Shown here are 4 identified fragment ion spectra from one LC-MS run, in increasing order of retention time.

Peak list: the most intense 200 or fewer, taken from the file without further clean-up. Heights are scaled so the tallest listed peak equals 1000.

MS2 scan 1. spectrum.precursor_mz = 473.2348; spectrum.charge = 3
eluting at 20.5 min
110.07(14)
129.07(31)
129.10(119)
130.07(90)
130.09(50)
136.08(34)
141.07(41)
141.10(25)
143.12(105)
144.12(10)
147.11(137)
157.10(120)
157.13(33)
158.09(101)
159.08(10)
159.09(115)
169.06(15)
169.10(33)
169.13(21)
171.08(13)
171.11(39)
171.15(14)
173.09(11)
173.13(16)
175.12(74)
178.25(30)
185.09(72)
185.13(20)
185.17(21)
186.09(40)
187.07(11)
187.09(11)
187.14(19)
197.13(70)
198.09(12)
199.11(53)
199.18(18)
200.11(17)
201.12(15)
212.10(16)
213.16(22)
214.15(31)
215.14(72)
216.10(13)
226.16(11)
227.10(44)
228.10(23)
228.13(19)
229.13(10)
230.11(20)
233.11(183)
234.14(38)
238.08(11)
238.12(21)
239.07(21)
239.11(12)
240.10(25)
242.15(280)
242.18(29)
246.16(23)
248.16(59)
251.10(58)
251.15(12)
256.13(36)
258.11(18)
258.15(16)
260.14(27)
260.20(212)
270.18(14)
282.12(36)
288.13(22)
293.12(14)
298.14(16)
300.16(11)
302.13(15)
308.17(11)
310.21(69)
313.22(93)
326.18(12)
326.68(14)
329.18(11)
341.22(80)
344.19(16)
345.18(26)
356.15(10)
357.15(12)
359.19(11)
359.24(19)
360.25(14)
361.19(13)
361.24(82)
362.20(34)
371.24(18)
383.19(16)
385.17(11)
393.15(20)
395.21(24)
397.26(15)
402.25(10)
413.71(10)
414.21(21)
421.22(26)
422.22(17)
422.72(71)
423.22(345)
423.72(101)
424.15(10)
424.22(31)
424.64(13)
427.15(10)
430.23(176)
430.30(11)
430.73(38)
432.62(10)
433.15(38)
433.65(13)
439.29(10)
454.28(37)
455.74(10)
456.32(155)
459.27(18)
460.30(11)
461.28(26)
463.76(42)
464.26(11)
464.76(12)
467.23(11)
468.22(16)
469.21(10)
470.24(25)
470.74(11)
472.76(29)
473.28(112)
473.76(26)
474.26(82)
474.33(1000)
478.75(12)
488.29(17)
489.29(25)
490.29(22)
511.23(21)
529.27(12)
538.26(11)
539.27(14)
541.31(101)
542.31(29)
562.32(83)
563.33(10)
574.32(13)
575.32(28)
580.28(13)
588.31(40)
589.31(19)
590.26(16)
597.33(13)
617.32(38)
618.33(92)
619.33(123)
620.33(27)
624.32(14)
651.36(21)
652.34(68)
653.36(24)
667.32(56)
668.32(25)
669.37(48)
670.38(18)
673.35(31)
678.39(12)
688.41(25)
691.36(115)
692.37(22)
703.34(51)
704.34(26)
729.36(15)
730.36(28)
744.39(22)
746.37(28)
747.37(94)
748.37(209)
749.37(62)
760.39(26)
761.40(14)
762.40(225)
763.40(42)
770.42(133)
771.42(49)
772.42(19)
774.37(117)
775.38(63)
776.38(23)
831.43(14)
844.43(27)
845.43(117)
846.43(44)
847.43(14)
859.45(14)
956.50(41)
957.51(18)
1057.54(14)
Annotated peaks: y1 +K = 147.11; y2 +L = 260.20; y3 +H = 397.26; y4 +G = 454.28; y5 +S = 541.31; y6 +Q = 669.37; y7 +T = 770.42; y8 +W = 956.50; y8++ = 478.75; y9 +T = 1057.54; b2 +NA = 186.09; y1-H2O = 129.10; y1-NH3 = 130.09; y2-H2O = 242.18; y6-H2O = 651.36; y6-NH3 = 652.34; y6-H2O++ = 326.18; y6-NH3++ = 326.68; y8-NH3++ = 470.24; b2-NH3 = 169.06; a2 = 158.09; parent-NH3+++ = 467.23; immonium H = 110.07; immonium W = 159.09; y8-NH3++ 13C = 470.74; y5 13C = 542.31; y6 13C = 670.38; y7 13C = 771.42; y7 13C2 = 772.42; y8 13C = 957.51
Peptide: NASSTWTQSGHLK with an M+1 precursor (prob. 0.99)

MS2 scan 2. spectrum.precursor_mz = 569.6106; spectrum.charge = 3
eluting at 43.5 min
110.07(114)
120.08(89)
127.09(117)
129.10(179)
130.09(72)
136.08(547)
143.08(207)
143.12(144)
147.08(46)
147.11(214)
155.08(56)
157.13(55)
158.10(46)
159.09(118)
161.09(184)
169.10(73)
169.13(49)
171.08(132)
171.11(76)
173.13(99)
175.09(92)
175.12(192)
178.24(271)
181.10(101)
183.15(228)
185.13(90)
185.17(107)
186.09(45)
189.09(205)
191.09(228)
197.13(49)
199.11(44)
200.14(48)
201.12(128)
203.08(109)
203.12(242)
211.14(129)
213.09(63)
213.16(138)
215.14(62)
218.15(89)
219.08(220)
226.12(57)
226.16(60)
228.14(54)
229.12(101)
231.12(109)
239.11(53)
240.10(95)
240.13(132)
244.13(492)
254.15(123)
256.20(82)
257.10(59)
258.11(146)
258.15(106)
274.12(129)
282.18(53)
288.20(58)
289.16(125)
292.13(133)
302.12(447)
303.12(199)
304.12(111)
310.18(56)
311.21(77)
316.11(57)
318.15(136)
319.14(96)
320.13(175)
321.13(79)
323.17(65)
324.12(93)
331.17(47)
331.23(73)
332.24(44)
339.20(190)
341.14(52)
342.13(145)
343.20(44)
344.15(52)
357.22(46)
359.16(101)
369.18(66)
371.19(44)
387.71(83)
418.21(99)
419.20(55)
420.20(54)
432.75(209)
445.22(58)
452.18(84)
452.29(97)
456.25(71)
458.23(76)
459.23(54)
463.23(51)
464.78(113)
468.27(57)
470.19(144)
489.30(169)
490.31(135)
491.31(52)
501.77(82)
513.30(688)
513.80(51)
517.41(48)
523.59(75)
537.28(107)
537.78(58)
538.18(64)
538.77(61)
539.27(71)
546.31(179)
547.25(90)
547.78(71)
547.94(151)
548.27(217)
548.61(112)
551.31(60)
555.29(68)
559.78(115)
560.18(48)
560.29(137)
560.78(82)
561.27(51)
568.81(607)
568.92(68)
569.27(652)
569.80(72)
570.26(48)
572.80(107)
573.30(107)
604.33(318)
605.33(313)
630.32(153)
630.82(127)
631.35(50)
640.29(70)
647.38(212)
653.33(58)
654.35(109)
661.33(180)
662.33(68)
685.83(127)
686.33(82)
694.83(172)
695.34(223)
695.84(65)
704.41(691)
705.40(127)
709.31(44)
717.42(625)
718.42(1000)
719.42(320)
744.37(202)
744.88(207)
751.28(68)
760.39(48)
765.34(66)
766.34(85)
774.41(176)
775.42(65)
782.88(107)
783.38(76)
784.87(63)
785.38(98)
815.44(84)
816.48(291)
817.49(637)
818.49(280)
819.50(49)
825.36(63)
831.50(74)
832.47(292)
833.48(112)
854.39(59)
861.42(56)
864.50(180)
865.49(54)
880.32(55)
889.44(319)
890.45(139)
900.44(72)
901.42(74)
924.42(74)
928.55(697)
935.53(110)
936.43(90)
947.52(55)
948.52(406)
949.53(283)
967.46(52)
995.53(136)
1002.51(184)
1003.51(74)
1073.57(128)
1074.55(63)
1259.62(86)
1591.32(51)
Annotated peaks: y1 +R = 175.12; y2 +N = 289.16; y3 +E = 418.21; y4 +K = 546.31; y5 +D = 661.33; y5++ = 331.17; y6 +L = 774.41; y6++ = 387.71; y7 +D = 889.44; y7++ = 445.22; y8 +L = 1002.51; y8++ = 501.77; y9 +A = 1073.57; y9++ = 537.28; y10++ +A = 572.80; y11 +D = 1259.62; y11++ = 630.32; y12++ +E = 694.83; y13++ +V = 744.37; b2 +M(+15.99)A = 219.08; b3 +V = 318.15; b14++ = 766.34; y12-H2O++ = 685.83; b2-CH4SO = 155.08; b3-CH4SO = 254.15; a2 = 191.09; parent-CH4SO+++ = 547.94; parent+++ = 569.27; y9++ 13C = 537.78; parent-CH4SO+++ 13C = 548.27; parent-CH4SO+++ 13C2 = 548.61; y10++ 13C = 573.30; y11++ 13C = 630.82; y5 13C = 662.33; y12-H2O++ 13C = 686.33; y12++ 13C = 695.34; y12++ 13C2 = 695.84; y13++ 13C = 744.88; y6 13C = 775.42; y7 13C = 890.45; y8 13C = 1003.51
Peptide: M(+15.99)AVEDAALDLDKENR with an M+1 precursor (prob. 0.99)

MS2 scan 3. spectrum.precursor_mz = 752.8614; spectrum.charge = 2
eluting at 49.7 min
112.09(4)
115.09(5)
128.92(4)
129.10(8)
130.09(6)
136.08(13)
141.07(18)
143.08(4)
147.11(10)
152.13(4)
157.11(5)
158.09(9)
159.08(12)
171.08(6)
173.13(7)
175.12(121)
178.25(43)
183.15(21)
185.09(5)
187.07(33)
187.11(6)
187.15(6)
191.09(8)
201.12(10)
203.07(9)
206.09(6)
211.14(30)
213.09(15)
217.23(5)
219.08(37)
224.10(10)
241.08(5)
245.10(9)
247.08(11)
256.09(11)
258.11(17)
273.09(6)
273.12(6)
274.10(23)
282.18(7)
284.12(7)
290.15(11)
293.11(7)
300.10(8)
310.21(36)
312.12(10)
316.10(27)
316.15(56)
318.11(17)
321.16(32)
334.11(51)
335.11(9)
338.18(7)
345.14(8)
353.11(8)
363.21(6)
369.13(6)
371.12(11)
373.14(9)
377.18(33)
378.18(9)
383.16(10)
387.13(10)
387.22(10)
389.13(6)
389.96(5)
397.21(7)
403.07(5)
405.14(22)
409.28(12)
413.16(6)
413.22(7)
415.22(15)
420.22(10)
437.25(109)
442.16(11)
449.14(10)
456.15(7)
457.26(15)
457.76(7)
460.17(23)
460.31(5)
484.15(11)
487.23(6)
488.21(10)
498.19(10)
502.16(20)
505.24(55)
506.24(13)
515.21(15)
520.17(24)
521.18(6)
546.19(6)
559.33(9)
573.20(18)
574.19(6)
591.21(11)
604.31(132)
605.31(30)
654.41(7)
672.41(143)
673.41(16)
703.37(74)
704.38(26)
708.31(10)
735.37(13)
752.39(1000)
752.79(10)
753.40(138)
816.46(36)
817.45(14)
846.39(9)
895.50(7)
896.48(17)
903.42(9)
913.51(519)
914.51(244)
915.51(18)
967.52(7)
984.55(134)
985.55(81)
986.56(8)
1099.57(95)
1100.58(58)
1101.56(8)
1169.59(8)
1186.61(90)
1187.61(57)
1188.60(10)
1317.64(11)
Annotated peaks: y1 +R = 175.12; y2 +D = 290.15; y3 +S = 377.18; y4 +Q = 505.24; y5 +V = 604.31; y6 +V = 703.37; y7 +L = 816.46; y8 +P = 913.51; y8++ = 457.26; y9 +A = 984.55; y10 +D = 1099.57; y11 +S = 1186.61; y12 +M = 1317.64; b2 +AD = 187.07; b3 +M = 318.11; b4 +S = 405.14; b5 +D = 520.17; b6 +A = 591.21; y1-H2O = 157.11; y1-NH3 = 158.09; y2-NH3 = 273.12; y4-H2O = 487.23; y4-NH3 = 488.21; y8-H2O = 895.50; y8-NH3 = 896.48; y9-NH3 = 967.52; b3-H2O = 300.10; b4-H2O = 387.13; b5-H2O = 502.16; b6-H2O = 573.20; a2 = 159.08; internal PL-CO = 183.15; internal MS-CO = 191.09; internal SD = 203.07; internal PL = 211.14; internal MS = 219.08; internal DM = 247.08; internal SDA-H2O = 256.09; internal SDA = 274.10; internal DAP = 284.12; internal PLV = 310.21; internal DMS-H2O = 316.10; internal DMS = 334.11; internal DAPL = 397.21; internal PLVV = 409.28; internal DMSD = 449.14; immonium R-NH3 = 112.09; internal DMS 13C = 335.11; y8++ 13C = 457.76; y4 13C = 506.24; b5 13C = 521.18; y5 13C = 605.31; y6 13C = 704.38; y8 13C = 914.51; y8 13C2 = 915.51; y9 13C = 985.55; y9 13C2 = 986.56; y10 13C = 1100.58; y11 13C = 1187.61
Peptide: ADMSDAPLVVQSDR with an M+1 precursor (prob. 0.98)

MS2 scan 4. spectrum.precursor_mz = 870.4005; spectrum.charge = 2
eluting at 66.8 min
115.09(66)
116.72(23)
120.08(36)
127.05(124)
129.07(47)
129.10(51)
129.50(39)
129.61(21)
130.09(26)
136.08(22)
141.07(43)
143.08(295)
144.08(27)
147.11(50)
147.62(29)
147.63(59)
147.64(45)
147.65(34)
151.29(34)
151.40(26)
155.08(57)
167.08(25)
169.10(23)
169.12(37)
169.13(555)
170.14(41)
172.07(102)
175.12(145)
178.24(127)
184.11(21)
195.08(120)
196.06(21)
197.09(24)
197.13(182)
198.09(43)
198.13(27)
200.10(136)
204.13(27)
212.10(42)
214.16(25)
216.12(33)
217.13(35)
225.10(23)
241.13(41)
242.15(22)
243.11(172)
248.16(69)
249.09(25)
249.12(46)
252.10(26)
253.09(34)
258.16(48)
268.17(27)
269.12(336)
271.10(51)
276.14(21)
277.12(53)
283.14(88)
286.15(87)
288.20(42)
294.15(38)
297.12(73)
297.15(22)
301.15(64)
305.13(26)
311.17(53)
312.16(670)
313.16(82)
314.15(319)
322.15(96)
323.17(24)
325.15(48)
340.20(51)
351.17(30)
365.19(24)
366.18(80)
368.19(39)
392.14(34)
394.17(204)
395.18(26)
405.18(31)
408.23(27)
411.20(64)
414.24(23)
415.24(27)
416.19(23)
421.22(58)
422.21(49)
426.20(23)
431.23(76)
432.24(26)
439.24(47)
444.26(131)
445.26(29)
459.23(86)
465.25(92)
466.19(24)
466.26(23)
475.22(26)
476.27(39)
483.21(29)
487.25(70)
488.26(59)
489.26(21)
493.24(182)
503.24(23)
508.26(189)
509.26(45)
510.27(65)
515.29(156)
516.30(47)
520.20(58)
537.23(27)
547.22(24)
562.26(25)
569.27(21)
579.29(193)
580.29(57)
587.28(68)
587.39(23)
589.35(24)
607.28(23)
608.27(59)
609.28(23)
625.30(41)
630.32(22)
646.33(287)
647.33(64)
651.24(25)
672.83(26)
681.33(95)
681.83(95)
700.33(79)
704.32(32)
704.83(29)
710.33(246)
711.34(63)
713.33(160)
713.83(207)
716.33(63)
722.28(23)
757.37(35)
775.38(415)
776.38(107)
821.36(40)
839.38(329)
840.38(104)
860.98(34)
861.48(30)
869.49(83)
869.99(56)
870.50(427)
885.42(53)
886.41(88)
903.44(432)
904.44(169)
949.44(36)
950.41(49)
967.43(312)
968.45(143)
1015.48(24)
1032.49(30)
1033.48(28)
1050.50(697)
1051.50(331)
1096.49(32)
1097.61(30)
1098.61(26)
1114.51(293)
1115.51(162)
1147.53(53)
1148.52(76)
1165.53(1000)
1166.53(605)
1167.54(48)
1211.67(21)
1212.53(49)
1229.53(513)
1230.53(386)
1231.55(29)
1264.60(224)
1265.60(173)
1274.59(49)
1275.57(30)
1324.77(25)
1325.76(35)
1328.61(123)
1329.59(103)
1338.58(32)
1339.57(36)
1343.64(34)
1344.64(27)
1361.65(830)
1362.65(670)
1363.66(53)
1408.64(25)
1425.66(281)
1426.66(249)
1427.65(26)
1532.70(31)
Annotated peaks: y1 +R = 175.12; y2 +M(+15.99) = 322.15; y3 +V = 421.22; y4 +S = 508.26; y5 +A = 579.29; y6 +M = 710.33; y7 +E = 839.38; y8 +Q = 967.43; y9 +F = 1114.51; y10 +D = 1229.53; y11 +V = 1328.61; y12 +P = 1425.66; y12++ = 713.33; b2 +AA = 143.08; b3 +G = 200.10; b4 +N = 314.15; b5 +P = 411.20; b6 +V = 510.27; b7 +D = 625.30; y2-CH4SO = 258.16; y2-NH3 = 305.13; y4-CH4SO = 444.26; y5-CH4SO = 515.29; y6-CH4SO = 646.33; y7-CH4SO = 775.38; y7-H2O = 821.36; y8-CH4SO = 903.44; y8-NH3 = 950.41; y8-H2O++ = 475.22; y9-CH4SO = 1050.50; y9-H2O = 1096.49; y10-CH4SO = 1165.53; y11-CH4SO = 1264.60; y12-CH4SO = 1361.65; y12-NH3 = 1408.64; y12-CH4SO++ = 681.33; y12-H2O++ = 704.32; b4-NH3 = 297.12; b5-NH3 = 394.17; b6-NH3 = 493.24; b7-H2O = 607.28; b7-NH3 = 608.27; a2 = 115.09; a4 = 286.15; internal AGN = 243.11; internal GNP = 269.12; internal NPV = 311.17; internal PVD = 312.16; internal GNPV = 368.19; internal FQE = 405.18; internal NPVD = 426.20; internal PVDF = 459.23; internal DFQE = 520.20; internal PVDFQ = 587.28; internal PVDFQE = 716.33; immonium F = 120.08; internal PVD 13C = 313.16; b5-NH3 13C = 395.18; y4-CH4SO 13C = 445.26; y4 13C = 509.26; y5-CH4SO 13C = 516.30; y5 13C = 580.29; y6-CH4SO 13C = 647.33; y12-CH4SO++ 13C = 681.83; y12-H2O++ 13C = 704.83; y6 13C = 711.34; y12++ 13C = 713.83; y7-CH4SO 13C = 776.38; y7 13C = 840.38; y8-CH4SO 13C = 904.44; y9-CH4SO 13C = 1051.50; y9 13C = 1115.51; y10-CH4SO 13C = 1166.53; y10-CH4SO 13C2 = 1167.54; y10 13C = 1230.53; y11-CH4SO 13C = 1265.60; y12-CH4SO 13C = 1362.65; y12-CH4SO 13C2 = 1363.66; y12 13C = 1426.66
Peptide: AAGNPVDFQEMASVM(+15.99)R with an M+1 precursor (prob. 0.99)

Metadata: organism=Moorella thermoacetica ATCC 39073. Conditions of this sample: strain: ATCC 39073. Proteins were subjected to digestion with trypsin. Mass spectrometer Orbitrap Fusion Lumos, fragmentation HCD.